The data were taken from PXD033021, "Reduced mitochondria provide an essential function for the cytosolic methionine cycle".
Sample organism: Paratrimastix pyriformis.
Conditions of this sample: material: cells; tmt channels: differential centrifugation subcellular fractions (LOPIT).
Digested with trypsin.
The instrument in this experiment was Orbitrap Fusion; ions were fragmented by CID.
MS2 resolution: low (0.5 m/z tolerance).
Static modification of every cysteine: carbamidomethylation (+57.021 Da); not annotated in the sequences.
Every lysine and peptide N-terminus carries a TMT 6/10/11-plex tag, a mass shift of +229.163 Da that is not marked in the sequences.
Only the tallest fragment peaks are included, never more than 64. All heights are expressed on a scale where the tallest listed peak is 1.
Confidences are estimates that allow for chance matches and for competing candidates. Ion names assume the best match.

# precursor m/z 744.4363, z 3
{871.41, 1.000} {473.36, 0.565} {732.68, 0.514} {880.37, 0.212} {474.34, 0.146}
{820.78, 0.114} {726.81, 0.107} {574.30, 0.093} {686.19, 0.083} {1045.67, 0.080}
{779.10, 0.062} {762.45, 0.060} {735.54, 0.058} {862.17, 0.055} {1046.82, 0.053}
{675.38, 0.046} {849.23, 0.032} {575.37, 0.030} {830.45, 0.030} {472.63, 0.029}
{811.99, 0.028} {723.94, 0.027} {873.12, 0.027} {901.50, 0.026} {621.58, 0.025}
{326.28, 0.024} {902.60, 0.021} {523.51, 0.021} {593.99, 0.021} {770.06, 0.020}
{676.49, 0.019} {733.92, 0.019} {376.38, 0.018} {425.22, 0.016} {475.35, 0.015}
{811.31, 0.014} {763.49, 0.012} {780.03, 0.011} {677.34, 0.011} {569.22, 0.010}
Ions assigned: [(473.36, "y2 +PK"), (574.30, "y3 +T"), (675.38, "y4 +T"), (762.45, "y5 +S"), (593.99, "y9^2+"), (830.45, "b6"), (1045.67, "b9 +AGS"), (523.51, "b9^2+"), (686.19, "b12^2+ +PVE"), (735.54, "b13^2+ +V"), (779.10, "b14^2+ +S"), (880.37, "b16^2+ +TT"), (871.41, "b16-H2O^2+"), (726.81, "b13-H2O^2+ or b13-NH3^2+"), (820.78, "b15-H2O^2+ or b15-NH3^2+"), (474.34, "y2 iso1"), (575.37, "y3 iso1"), (676.49, "y4 iso1"), (763.49, "y5 iso1"), (1046.82, "b9 iso1")]
Suggested sequence: LSVTSLAGSPVEVSTTPK - 0.90
Chemical formula: C93[13C]8H173N21[15N]2O32 | Calculated mass: 2230.2826 Da | Precursor mass error: +2.0 ppm | Matched intensity: 75% | Backbone bonds with an ion: 7 of 17 | Order not shown by the fragments: L1-L6, A7-S9, P10-E12, P17-K18